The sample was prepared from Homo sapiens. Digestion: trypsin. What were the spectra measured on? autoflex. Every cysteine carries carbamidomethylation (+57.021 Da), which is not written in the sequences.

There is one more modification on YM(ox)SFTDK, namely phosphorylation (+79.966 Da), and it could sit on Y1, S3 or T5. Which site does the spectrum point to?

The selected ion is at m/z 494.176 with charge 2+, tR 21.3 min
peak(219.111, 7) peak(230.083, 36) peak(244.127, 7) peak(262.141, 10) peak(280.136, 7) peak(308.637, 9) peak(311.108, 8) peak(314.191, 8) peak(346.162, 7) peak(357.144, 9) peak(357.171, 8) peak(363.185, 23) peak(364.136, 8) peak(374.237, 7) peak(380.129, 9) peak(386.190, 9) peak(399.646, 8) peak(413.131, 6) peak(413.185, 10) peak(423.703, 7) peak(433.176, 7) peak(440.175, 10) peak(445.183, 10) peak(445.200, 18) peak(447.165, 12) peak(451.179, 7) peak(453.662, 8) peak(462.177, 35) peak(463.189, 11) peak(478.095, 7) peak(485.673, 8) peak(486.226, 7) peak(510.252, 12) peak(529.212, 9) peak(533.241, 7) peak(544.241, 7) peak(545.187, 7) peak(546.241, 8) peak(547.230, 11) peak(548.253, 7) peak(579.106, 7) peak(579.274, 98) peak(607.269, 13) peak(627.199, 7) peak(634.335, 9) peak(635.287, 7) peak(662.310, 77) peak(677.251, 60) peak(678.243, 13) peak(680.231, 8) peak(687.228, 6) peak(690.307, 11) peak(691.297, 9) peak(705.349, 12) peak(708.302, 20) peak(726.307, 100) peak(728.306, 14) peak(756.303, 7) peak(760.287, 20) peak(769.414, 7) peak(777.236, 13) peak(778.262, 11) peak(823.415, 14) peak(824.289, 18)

S3 is the site: YM(ox)S(ph)FTDK. Placement on S3 fits b2+ at 311.108, y5+ at 677.251 and y6+ at 824.289; placement on Y1 does not. The assignment to S3 agrees with y3+ at 363.185, b3+ at 478.095 and y4+ at 510.252, while the assignment to T5 does not.

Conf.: almost certain, 99%
Ions assigned: 244.127 y2-H2O+ | 262.141 y2+ | 311.108 b2+ | 346.162 y3-NH3+ | 363.185 y3+ | 380.129 b3-H3PO4+ | 445.200 parent-H3PO4++ | 462.177 parent-CH4SO++ | 478.095 b3+ | 485.673 parent-NH3++ | 510.252 y4+ | 579.274 y5-H3PO4+ | 677.251 y5+ | 726.307 y6-H3PO4+ | 760.287 y6-CH4SO+ | 824.289 y6+